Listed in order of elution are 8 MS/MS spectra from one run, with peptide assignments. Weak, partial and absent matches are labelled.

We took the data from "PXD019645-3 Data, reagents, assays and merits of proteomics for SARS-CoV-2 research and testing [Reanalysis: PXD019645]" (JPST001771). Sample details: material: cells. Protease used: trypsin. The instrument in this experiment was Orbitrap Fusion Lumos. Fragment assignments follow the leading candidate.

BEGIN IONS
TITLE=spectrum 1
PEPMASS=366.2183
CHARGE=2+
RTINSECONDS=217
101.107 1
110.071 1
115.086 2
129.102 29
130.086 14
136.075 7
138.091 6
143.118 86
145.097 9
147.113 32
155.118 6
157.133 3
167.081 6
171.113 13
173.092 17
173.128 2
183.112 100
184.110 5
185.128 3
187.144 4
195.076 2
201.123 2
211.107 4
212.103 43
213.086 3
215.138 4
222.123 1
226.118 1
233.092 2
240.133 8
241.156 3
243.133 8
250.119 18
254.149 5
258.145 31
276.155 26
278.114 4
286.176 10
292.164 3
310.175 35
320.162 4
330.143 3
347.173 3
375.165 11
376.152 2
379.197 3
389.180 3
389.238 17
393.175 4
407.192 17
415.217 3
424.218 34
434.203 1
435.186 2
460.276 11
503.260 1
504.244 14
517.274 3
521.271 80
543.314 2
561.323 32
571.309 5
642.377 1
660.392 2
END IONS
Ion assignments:
* 147.113 = y1
* 276.155 = y2
* 389.238 = y3
* 460.276 = y4
* 561.323 = y5
* 660.392 = y6
* 171.113 = b2
* 129.102 = y1-H2O
* 130.086 = y1-NH3
* 258.145 = y2-H2O
* 543.314 = y5-H2O
* 642.377 = y6-H2O
* 254.149 = b3-H2O
* 143.118 = a2
* 286.176 = int TAI
* 415.217 = int TAIE
* 101.107 = K immonium
Matches: {"AVTAIEK": 0.99}
Calculated monoisotopic mass: 730.4225 Da
Precursor error: -0.6 ppm
Share of listed intensity explained: 39%
Bond coverage: 6 of 6
Stretches of unproven order: none

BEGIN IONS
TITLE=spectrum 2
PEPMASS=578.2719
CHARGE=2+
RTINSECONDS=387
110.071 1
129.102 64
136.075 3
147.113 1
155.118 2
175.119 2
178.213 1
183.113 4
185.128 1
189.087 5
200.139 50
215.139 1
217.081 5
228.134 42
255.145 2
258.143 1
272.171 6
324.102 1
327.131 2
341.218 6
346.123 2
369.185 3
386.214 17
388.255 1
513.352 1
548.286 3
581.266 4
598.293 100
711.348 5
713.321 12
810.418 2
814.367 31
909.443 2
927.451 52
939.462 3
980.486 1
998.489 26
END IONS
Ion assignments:
* 147.113 = y1
* 388.255 = y3
* 548.286 = y4
* 711.348 = y5
* 810.418 = y6
* 939.462 = y7
* 217.081 = b2
* 346.123 = b3
* 129.102 = y1-H2O
* 258.143 = y2-NH3
* 189.087 = a2
* 136.075 = Y immonium
Matches: {"SEEVYC(+57.02)LQK": 0.90}
Calculated monoisotopic mass: 1154.5278 Da
Precursor error: +1.3 ppm
Share of listed intensity explained: 20%
Bond coverage: 6 of 8
Stretches of unproven order: S1-E2, L7-Q8

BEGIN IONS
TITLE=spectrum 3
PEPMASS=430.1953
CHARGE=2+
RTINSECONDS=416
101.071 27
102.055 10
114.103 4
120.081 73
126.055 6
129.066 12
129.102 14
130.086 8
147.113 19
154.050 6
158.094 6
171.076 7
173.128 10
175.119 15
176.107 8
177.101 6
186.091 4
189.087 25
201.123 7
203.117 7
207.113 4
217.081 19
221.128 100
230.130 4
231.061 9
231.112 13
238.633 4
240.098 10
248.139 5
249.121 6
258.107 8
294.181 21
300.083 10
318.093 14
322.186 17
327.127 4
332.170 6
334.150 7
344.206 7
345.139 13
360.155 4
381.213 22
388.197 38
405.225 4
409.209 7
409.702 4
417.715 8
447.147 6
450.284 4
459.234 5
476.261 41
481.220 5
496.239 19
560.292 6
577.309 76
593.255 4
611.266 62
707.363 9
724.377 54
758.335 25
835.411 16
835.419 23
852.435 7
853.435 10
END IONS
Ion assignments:
* 147.113 = y1
* 294.181 = y2
* 381.213 = y3
* 496.239 = y4
* 611.266 = y5
* 758.335 = y6
* 249.121 = b2
* 129.102 = y1-H2O
* 130.086 = y1-NH3
* 593.255 = y5-H2O
* 231.112 = b2-H2O
* 221.128 = a2
* 300.083 = int DDS-H2O
* 318.093 = int DDS
* 120.081 = F immonium
Matches: {"TFDDSFK": 0.99}
Calculated monoisotopic mass: 858.3759 Da
Precursor error: +0.1 ppm
Share of listed intensity explained: 40%
Bond coverage: 6 of 6
Stretches of unproven order: none

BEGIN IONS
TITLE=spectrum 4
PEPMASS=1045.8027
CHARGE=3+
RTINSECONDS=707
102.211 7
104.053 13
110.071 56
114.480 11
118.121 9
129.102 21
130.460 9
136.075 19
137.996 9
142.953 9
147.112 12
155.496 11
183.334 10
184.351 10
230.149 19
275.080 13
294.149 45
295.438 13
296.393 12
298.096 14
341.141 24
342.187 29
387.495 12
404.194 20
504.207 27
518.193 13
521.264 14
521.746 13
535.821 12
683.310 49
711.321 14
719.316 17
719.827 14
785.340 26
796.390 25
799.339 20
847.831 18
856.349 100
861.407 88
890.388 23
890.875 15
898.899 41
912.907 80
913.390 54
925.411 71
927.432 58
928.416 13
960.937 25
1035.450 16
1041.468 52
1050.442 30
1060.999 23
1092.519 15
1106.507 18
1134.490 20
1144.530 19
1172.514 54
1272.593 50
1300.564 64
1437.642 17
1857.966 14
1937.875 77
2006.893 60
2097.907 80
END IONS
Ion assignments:
* 147.112 = y1
* 294.149 = y2
* 925.411 = y7
* 342.187 = b3
* 683.310 = b6
* 796.390 = b7
* 927.432 = b8
* 1041.468 = b9
* 1172.514 = b10
* 1300.564 = b11
* 1437.642 = b12
* 719.316 = b12++
* 799.339 = b13++
* 856.349 = b14++
* 912.907 = b15++
* 1937.875 = b16
* 2097.907 = b17
* 129.102 = y1-H2O
* 230.149 = y2-CH4SO
* 404.194 = y3-H2O
* 861.407 = y7-CH4SO
* 847.831 = b14-NH3++
* 960.937 = b16-NH3++
* 275.080 = int C(+57.02)N
* 298.096 = int HC(+57.02)
* 504.207 = int PENY
* 104.053 = M immonium
* 110.071 = H immonium
* 136.075 = Y immonium
Matches: {"NARPEDLMNMQHC(+57.02)NLLC(+57.02)LPENYQM(+15.99)K": 0.99}
Calculated monoisotopic mass: 3134.3864 Da
Precursor error: -0.1 ppm
Share of listed intensity explained: 64%
Bond coverage: 16 of 24
Stretches of unproven order: N1-R3, P4-D6, P19-Q23

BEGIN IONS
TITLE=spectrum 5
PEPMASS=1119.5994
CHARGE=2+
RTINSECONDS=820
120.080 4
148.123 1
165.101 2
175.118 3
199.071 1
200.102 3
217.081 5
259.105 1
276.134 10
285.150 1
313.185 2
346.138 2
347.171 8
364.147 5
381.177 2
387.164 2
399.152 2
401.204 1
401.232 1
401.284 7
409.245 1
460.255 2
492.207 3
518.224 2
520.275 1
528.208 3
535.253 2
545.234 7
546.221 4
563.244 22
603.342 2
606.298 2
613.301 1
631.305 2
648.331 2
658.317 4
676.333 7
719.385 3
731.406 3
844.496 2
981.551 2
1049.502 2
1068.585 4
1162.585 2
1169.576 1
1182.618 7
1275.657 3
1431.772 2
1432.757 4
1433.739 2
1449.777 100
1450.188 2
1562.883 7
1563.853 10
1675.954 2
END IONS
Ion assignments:
* 175.118 = y1
* 401.284 = y3
* 603.342 = y5
* 731.406 = y6
* 844.496 = y7
* 981.551 = y8
* 1068.585 = y9
* 1182.618 = y10
* 1449.777 = y13
* 1562.883 = y14
* 1675.954 = y15
* 217.081 = b2
* 364.147 = b3
* 492.207 = b4
* 563.244 = b5
* 676.333 = b6
* 1431.772 = y13-H2O
* 1432.757 = y13-NH3
* 199.071 = b2-H2O
* 346.138 = b3-H2O
* 545.234 = b5-H2O
* 546.221 = b5-NH3
* 658.317 = b6-H2O
* 535.253 = a5
* 648.331 = a6
* 200.102 = int QA
* 276.134 = int FQ
* 313.185 = int QAI
* 347.171 = int FQA
* 460.255 = int FQAI
* 606.298 = int PAVNSH
* 120.080 = F immonium
Matches: {"SEFQAIIPAVNSHIQSDLLR": 0.99}
Calculated monoisotopic mass: 2237.1804 Da
Precursor error: +1.7 ppm
Share of listed intensity explained: 83%
Bond coverage: 14 of 19
Stretches of unproven order: S1-E2, P8-V10, S16-D17

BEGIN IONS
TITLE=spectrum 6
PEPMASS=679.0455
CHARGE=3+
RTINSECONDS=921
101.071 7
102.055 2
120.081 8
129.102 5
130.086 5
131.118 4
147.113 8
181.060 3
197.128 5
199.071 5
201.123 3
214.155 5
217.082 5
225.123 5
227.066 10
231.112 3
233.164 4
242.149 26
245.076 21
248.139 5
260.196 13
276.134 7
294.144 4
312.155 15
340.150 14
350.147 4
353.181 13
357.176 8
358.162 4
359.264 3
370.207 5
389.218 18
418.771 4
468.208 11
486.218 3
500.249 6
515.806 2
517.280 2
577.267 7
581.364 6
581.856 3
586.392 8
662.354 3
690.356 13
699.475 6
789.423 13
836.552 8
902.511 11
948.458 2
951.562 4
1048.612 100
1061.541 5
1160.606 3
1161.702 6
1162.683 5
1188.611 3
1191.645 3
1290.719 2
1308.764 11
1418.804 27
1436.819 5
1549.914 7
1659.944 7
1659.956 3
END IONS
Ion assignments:
* 147.113 = y1
* 260.196 = y2
* 359.264 = y3
* 586.392 = y5
* 699.475 = y6
* 418.771 = y7++
* 951.562 = y8
* 1048.612 = y9
* 1161.702 = y10
* 1308.764 = y11
* 1436.819 = y12
* 1549.914 = y13
* 245.076 = b2
* 358.162 = b3
* 486.218 = b4
* 129.102 = y1-H2O
* 130.086 = y1-NH3
* 515.806 = y9-H2O++
* 1418.804 = y12-H2O
* 1659.956 = y14-H2O
* 227.066 = b2-H2O
* 340.150 = b3-H2O
* 468.208 = b4-H2O
* 102.055 = a1
* 217.082 = a2
* 214.155 = int IQ-CO
* 242.149 = int IQ
* 248.139 = int QF-CO
* 276.134 = int QF
* 350.147 = int PDH
* 357.176 = int DIQ
* 370.207 = int QIQ
* 389.218 = int IQF
* 517.280 = int QIQF
* 690.356 = int PDHINI
* 101.071 = Q immonium
* 120.081 = F immonium
Matches: {"EDIQIQFLPDHINIVLK": 0.99}
Calculated monoisotopic mass: 2034.1150 Da
Precursor error: -0.2 ppm
Share of listed intensity explained: 72%
Bond coverage: 14 of 16
Stretches of unproven order: E1-D2, N13-I14

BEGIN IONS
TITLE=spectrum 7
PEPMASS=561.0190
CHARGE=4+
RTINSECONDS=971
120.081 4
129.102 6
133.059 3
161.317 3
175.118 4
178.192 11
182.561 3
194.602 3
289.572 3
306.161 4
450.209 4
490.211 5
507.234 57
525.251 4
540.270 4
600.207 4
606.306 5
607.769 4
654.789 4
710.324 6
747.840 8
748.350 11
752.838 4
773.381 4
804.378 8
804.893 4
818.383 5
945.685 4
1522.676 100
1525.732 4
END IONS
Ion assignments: none made
Matches: not identified

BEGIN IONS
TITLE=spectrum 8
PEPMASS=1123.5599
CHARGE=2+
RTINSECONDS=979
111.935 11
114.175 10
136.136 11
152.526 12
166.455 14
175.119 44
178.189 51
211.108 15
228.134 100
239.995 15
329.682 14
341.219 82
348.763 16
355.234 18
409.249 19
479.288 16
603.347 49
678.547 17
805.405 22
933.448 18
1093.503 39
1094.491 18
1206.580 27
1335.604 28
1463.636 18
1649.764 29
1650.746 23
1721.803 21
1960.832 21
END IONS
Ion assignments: none made
Matches: unknown